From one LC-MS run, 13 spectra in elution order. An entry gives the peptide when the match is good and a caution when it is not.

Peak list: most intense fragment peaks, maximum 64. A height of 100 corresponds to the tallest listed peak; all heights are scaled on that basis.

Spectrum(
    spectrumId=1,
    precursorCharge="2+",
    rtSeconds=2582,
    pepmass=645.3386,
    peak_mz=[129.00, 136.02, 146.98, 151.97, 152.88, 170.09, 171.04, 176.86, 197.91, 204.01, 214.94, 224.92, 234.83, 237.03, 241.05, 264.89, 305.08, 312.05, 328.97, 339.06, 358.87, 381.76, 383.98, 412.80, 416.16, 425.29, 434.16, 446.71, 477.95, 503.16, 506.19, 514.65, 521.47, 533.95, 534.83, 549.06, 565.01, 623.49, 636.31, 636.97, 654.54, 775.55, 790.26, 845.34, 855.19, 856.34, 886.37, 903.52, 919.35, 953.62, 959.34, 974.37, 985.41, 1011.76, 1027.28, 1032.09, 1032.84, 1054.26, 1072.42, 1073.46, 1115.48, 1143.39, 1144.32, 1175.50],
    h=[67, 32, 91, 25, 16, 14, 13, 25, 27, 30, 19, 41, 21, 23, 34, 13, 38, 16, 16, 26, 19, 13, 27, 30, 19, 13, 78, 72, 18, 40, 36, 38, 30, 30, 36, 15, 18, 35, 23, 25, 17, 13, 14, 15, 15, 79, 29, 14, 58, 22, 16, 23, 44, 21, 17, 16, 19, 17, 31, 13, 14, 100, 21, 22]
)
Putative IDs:
- TRIEQIDESAK: near certain
Annotation: 129.00: y1-H2O; 146.98: y1; 241.05: b2-NH3; 305.08: y3; 416.16: y4-H2O; 434.16: y4; 549.06: y5; 636.31: prec-H2O 2+; 790.26: y7; 856.34: b7; 919.35: y8; 985.41: b8; 1072.42: b9; 1073.46: b9 M+1; 1115.48: a10; 1143.39: b10; 1144.32: b10 M+1

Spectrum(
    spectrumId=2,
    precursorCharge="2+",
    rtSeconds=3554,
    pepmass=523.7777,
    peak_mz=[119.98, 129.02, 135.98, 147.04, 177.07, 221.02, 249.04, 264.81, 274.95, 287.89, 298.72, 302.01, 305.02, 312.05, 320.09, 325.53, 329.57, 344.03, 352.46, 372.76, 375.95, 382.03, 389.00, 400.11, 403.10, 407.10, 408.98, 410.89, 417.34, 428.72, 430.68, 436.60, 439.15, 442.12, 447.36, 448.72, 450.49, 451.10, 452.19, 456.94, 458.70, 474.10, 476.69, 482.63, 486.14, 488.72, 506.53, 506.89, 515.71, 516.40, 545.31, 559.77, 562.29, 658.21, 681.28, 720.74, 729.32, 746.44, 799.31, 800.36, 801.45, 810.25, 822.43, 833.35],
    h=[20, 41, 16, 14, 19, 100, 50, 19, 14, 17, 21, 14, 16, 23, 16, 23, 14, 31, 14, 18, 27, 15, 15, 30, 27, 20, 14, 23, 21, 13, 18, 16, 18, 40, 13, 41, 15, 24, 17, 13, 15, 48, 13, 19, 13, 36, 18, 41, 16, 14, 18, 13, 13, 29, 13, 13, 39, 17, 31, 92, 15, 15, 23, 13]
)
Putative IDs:
- TSEALAADLR: very likely
Annotation: 287.89: y2; 389.00: b4; 403.10: y3; 474.10: y4; 545.31: y5; 658.21: y6; 729.32: y7

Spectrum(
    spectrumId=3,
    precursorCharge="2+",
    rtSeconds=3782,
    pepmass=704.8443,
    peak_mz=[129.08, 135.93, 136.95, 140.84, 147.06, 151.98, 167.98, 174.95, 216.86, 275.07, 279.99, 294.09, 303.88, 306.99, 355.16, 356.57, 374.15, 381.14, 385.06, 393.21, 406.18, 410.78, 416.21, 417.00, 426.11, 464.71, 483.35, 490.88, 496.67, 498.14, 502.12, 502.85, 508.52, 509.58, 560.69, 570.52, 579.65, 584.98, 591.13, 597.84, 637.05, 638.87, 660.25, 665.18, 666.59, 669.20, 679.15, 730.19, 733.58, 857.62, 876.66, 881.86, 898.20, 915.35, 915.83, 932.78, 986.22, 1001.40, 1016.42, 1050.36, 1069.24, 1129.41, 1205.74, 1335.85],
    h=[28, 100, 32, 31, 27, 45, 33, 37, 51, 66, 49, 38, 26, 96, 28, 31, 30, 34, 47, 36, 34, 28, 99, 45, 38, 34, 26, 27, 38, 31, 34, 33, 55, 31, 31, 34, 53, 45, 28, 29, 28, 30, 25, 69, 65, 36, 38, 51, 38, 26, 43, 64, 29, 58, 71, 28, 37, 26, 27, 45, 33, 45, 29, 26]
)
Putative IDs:
- [Gln->pyro-Glu]-QAPLTNAQGEPSGR: very likely
Annotation: 174.95: y1; 279.99: b3; 393.21: b4; 416.21: y4; 508.52: y10 2+; 591.13: b6-NH3; 679.15: b7; 730.19: y7; 898.20: y9-NH3; 915.35: y9; 1016.42: y10; 1129.41: y11

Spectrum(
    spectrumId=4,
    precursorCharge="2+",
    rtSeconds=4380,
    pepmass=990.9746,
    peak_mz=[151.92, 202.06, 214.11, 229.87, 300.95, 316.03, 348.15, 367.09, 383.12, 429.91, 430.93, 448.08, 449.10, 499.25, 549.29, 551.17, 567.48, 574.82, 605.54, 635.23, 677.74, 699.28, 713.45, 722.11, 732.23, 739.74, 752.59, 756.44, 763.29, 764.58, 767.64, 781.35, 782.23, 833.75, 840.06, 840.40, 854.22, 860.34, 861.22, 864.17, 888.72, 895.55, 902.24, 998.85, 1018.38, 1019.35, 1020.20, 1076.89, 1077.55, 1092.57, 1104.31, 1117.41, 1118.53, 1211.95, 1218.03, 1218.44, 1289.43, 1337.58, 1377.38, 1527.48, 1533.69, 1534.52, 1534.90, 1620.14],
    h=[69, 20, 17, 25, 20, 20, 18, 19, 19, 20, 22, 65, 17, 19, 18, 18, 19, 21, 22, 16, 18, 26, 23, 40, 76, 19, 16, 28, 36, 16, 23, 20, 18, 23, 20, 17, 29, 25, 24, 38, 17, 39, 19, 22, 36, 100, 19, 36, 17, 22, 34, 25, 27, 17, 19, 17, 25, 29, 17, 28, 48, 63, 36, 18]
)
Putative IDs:
- AM[Oxidation]QTPFATVGTQPSAGSTGR: very likely
Annotation: 214.11: y2-H2O; 316.03: y3-NH3; 448.08: b4; 449.10: b4 M+1; 635.23: y7; 732.23: y8; 763.29: b7; 860.34: y9; 864.17: b8; 1018.38: y11; 1117.41: y12; 1218.44: y13; 1289.43: y14; 1533.69: y16

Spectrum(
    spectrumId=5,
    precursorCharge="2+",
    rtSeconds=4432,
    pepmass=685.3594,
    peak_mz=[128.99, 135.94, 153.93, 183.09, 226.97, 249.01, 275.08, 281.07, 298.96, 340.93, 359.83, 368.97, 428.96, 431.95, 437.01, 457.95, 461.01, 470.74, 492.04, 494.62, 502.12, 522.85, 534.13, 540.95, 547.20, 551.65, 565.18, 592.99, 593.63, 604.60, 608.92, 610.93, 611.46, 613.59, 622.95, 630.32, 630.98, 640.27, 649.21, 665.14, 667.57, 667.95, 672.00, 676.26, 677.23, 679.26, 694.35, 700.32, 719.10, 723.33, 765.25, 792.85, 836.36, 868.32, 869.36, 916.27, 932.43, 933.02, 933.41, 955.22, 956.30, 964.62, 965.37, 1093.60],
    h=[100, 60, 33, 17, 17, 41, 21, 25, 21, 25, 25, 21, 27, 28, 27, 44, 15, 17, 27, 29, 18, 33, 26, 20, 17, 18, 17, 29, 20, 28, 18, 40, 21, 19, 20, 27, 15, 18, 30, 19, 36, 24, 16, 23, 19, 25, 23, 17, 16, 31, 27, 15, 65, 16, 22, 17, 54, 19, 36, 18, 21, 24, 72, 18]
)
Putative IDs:
- LYKEAAEFAATR: near certain
Annotation: 135.94: Y immonium; 249.01: a2; 534.13: b4; 547.20: y5-H2O or y10 2+; 565.18: y5; 694.35: y6; 765.25: y7; 836.36: y8; 965.37: y9; 1093.60: y10

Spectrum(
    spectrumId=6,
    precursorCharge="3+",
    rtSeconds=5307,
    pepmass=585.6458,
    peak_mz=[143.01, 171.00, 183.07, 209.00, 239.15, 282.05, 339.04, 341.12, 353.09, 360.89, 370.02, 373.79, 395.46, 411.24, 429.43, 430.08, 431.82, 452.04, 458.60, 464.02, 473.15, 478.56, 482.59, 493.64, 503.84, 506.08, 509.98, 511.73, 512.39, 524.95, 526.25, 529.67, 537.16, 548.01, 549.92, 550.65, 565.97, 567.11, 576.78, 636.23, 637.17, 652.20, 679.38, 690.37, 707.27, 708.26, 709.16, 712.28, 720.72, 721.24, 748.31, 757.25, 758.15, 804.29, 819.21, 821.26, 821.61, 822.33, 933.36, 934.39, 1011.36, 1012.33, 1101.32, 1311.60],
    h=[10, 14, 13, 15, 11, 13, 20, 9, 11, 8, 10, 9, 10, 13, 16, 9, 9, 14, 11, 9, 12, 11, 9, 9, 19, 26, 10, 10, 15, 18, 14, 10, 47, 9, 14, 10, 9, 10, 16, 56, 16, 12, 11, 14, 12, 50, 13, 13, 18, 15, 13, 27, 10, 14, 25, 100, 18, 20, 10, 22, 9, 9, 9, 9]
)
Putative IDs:
- VVHTEAALINAVNM[Oxidation]TR: near certain
Annotation: 171.00: a2; 411.24: b8 2+ or y7 2+; 458.60: y8-H2O 2+ or b9-H2O 2+; 524.95: b10 2+; 537.16: y4; 636.23: y5; 707.27: y6; 708.26: b7; 709.16: b7 M+1; 804.29: y7-NH3; 821.26: y7; 934.39: y8 or b9

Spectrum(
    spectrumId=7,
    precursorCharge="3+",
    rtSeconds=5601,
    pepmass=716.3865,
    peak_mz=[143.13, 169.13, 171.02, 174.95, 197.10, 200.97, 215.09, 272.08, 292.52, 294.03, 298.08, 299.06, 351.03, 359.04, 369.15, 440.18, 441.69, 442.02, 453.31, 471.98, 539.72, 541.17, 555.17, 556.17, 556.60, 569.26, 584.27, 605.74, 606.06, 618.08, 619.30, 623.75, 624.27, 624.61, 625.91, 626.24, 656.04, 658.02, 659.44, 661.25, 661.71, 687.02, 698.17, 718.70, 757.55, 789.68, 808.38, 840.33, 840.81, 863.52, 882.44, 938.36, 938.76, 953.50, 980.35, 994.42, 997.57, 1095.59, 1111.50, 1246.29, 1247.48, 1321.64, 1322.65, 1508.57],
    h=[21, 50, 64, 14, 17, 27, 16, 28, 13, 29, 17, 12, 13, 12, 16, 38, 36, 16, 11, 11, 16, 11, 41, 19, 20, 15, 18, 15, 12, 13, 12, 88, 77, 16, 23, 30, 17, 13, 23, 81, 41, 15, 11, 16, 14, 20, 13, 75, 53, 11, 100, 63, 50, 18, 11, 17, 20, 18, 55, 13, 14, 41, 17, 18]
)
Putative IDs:
- AVTPVTAADPLNDPNSPLAKR: near certain
Annotation: 171.02: b2; 174.95: y1; 272.08: b3; 369.15: b4; 440.18: a5; 453.31: b10-H2O 2+; 556.60: y10 2+; 569.26: b6; 584.27: y5; 624.27: b13-H2O 2+; 626.24: y18 3+; 661.25: y12 2+; 718.70: y13 2+; 789.68: y15 2+; 808.38: b9-H2O; 840.33: y16 2+; 882.44: y8; 938.36: y18 2+; 997.57: y9; 1111.50: y10; 1321.64: y12; 1322.65: y12 M+1

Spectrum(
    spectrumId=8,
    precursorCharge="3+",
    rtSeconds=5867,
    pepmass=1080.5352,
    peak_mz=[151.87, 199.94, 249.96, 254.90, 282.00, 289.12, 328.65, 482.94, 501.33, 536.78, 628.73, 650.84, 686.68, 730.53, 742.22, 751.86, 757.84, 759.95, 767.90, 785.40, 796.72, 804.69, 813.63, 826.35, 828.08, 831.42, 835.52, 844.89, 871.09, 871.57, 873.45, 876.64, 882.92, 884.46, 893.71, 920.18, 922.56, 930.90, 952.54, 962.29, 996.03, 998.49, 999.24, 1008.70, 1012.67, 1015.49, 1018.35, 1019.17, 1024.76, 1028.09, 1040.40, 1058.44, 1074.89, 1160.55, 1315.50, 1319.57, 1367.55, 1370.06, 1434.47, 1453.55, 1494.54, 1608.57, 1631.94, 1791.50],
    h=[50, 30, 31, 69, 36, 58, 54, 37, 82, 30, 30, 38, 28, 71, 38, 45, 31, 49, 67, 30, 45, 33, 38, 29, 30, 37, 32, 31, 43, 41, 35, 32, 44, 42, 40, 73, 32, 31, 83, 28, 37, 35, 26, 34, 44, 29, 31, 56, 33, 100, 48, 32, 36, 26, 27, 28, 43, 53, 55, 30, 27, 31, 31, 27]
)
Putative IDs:
- AKDSAEQQEAM[Oxidation]QKFQADTGTAGTTNLGALLK: very likely
Annotation: 199.94: b2; 501.33: y5; 730.53: b7; 751.86: y22 3+ or b21 3+; 804.69: b23 3+ or b14 2+; 962.29: b17 2+; 1012.67: b18 2+; 1018.35: y20 2+; 1058.44: b10 or y11; 1074.89: prec-H2O 3+; 1315.50: b12-H2O; 1319.57: y25 2+; 1370.06: b26 2+; 1434.47: b28 2+; 1608.57: b14; 1631.94: y17

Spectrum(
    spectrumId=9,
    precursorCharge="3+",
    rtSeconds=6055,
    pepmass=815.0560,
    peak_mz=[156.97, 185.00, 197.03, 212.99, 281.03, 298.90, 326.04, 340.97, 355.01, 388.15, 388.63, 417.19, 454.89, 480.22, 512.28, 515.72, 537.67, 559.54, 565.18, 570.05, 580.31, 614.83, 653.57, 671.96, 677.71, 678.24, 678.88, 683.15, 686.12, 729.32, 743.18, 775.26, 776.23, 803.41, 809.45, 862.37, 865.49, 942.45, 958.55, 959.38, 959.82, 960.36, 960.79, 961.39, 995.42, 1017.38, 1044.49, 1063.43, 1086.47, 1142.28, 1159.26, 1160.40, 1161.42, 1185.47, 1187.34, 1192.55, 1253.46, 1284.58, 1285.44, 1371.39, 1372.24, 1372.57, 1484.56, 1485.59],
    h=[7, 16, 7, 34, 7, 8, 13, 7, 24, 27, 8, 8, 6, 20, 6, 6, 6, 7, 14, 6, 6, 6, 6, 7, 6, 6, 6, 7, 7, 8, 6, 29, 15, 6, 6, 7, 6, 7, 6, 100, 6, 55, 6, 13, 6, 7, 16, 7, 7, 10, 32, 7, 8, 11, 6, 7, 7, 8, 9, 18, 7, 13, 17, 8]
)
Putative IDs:
- IEGYHTNQTDPDLPSPLFNER: very likely
Annotation: 156.97: y1-H2O; 388.15: y6 2+; 480.22: y8 2+; 565.18: y4; 580.31: b10 2+; 678.24: y5; 683.15: b6-H2O; 686.12: b12 2+; 775.26: y6; 776.23: y6 M+1; 862.37: y7; 942.45: y8-NH3; 959.38: y8; 1044.49: b9; 1063.43: y18-H2O 2+; 1142.28: b10-NH3; 1159.26: b10; 1160.40: b10 M+1; 1187.34: y10; 1284.58: y11; 1371.39: b12; 1372.24: b12 M+1; 1484.56: b13; 1485.59: b13 M+1

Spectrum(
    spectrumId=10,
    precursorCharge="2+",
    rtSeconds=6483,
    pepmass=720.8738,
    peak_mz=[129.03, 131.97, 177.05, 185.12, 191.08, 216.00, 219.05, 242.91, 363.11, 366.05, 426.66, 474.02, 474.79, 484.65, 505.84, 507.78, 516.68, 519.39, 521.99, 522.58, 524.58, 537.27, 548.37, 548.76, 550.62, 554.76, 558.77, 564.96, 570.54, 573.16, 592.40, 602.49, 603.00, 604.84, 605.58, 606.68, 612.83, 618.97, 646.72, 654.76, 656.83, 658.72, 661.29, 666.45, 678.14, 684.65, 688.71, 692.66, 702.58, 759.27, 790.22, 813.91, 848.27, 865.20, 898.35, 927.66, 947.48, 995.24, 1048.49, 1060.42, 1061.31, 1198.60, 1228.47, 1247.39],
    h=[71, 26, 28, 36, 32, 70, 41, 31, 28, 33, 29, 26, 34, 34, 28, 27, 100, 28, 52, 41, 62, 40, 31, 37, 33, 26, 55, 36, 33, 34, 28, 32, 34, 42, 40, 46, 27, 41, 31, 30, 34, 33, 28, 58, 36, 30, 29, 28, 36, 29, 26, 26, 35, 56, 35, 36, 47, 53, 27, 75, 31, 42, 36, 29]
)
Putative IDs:
- IVKGDSIM[Oxidation]SLFAGS: toss-up
Annotation: 185.12: a2; 363.11: y4-H2O; 947.48: b9; 1060.42: b10; 1061.31: b10 M+1; 1228.47: y12

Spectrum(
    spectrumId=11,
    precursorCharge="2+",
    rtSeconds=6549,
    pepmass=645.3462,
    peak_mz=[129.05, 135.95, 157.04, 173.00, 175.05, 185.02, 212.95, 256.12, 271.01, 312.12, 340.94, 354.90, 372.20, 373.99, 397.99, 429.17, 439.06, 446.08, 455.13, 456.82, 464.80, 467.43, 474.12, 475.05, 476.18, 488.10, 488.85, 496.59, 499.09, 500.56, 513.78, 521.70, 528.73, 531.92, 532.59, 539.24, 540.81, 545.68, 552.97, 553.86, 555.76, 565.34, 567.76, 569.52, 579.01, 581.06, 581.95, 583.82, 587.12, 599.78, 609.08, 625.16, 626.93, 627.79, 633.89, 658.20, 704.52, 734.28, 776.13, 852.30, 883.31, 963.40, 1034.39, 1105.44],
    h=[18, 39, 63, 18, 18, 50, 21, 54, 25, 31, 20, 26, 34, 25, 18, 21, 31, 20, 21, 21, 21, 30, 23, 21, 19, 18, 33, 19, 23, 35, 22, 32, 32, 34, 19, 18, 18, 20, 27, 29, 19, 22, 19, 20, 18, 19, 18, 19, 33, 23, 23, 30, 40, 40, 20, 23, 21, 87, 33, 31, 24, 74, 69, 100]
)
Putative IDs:
- ALAANDFALLDR: near certain
Annotation: 157.04: a2; 175.05: y1; 185.02: b2; 256.12: b3; 587.12: y5; 734.28: y6; 963.40: y8; 1034.39: y9; 1105.44: y10

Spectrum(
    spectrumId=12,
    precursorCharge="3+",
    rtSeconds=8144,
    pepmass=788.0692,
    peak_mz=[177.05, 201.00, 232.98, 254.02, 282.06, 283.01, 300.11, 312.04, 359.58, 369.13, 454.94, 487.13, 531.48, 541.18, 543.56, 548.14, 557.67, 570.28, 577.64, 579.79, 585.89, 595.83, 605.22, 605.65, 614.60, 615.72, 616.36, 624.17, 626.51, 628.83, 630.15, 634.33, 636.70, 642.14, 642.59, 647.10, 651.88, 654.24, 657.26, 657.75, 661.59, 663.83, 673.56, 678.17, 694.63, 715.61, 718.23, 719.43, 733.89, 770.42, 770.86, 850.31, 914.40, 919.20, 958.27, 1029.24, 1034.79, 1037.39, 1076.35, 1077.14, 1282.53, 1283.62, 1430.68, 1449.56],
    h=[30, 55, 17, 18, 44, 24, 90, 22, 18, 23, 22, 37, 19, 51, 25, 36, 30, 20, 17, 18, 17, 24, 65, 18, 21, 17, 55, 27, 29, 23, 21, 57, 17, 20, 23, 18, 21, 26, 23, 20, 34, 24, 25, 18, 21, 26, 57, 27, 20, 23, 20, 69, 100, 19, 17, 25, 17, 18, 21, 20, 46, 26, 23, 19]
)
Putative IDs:
- EAVFPFNKFPGVDPVLGPEM[Oxidation]R: near certain
Annotation: 201.00: b2; 282.06: b3-H2O; 300.11: b3; 359.58: y6 2+; 541.18: b9 2+; 548.14: y4; 605.22: y5; 642.14: y12 2+; 718.23: y6; 770.42: y14-H2O 2+; 914.40: y8; 958.27: y17 2+; 1282.53: y12; 1283.62: y12 M+1

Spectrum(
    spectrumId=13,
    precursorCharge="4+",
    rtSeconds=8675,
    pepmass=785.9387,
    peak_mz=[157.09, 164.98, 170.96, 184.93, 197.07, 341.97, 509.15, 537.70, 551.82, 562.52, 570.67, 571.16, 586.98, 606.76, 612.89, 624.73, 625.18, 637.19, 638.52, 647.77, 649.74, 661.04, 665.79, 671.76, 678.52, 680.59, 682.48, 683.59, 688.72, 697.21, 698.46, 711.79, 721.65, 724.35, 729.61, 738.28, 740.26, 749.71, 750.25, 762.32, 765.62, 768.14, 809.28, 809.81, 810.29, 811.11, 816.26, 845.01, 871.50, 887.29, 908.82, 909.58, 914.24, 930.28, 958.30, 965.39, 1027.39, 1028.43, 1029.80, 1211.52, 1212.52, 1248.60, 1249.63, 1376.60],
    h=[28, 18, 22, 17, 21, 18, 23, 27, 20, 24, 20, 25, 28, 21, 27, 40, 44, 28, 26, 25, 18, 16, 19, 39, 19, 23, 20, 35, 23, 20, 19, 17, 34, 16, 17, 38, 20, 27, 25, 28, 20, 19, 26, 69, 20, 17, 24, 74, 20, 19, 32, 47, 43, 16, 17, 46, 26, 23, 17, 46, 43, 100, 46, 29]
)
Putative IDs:
- ALSAKDAQELLAIQAAAVQPVAEKTLAYTR: very likely
Annotation: 157.09: a2 or y1-H2O; 184.93: b2; 570.67: b11 2+; 624.73: y11 2+; 688.72: y12 2+; 724.35: y6; 738.28: y13 2+; 762.32: b15 2+; 809.81: y15 2+; 845.01: y16 2+; 908.82: y17 2+; 914.24: b9; 965.39: y18 2+; 1027.39: b10; 1211.52: b12; 1212.52: b12 M+1; 1248.60: y11; 1249.63: y11 M+1; 1376.60: y12

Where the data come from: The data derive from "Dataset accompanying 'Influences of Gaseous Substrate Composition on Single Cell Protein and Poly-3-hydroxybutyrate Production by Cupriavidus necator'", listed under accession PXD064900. Material from Cupriavidus necator H16 was analysed. Sample details: strain: H16 (ATCC 17699); material: cell pellet; medium: defined minimal medium DSM 55 modified. Enzyme: trypsin. For these measurements the instrument was Orbitrap Fusion Lumos. Expect fragment mass errors of up to 0.5 m/z.